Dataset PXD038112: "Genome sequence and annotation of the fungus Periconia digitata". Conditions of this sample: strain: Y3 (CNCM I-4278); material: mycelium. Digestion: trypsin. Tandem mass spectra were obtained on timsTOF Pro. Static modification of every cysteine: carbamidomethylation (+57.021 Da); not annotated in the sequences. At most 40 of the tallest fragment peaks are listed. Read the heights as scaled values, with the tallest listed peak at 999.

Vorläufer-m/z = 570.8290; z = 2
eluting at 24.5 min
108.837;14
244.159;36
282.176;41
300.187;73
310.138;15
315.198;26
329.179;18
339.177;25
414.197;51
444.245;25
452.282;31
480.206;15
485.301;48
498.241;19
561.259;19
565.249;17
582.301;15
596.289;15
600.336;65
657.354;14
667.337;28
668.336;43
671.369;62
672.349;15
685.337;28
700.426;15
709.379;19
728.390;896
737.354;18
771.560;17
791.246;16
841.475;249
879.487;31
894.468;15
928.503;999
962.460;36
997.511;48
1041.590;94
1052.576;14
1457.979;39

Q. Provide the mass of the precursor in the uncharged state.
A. It comes to 1139.643 Da, via (m/z − 1.00728) × 2.

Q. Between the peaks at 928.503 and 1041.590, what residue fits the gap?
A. For a gap of 113.087, the match is leucine or isoleucine (L/I), with residue mass 113.084.

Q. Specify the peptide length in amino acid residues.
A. Peptide length = 12 residues.

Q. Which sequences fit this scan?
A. VLSIGADAVAPK [0.99]

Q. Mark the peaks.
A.
282.176: b3-H2O+
300.187: b3+
315.198: y3+
329.179: internal-SIGA
452.282: b5-H2O+
485.301: y5+
600.336: y6+
671.369: y7+
709.379: b8-H2O+
728.390: y8+
841.475: y9+
879.487: b10-H2O+
928.503: y10+
1041.590: y11+

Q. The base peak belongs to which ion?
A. m/z 928.503 corresponds to y10+, i.e. the last 10 residues (SIGADAVAPK), charge 1+.